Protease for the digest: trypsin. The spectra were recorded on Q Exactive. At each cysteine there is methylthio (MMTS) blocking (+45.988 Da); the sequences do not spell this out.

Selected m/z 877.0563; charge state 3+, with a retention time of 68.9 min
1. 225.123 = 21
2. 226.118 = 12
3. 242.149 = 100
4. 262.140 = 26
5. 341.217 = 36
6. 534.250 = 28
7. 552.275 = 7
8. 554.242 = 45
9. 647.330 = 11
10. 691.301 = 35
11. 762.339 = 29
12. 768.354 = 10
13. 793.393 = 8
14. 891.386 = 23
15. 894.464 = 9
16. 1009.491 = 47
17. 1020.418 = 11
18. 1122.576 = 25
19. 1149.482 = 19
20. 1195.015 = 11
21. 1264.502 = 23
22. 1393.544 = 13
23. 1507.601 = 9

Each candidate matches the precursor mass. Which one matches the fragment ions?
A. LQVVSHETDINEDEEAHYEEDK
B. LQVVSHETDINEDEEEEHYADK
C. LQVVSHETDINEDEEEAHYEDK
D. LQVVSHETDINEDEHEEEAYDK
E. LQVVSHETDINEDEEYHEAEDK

LQVVSHETDINEDEEEAHYEDK, candidate C. Per candidate, the matched b and y ions number 12 for A, 13 for B, 15 for C, 11 for D and 12 for E.

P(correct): 0.99
Assignments: b2 at 242.149, b9 at 1009.491, y4 at 554.242, b3 at 341.217, y5 at 691.301, y6 at 762.339, y2 at 262.140, b10 at 1122.576, y10 at 1264.502, y7 at 891.386, b2-NH3 at 225.123, y9 at 1149.482, y11 at 1393.544, y8 at 1020.418, y12 at 1507.601, b8 at 894.464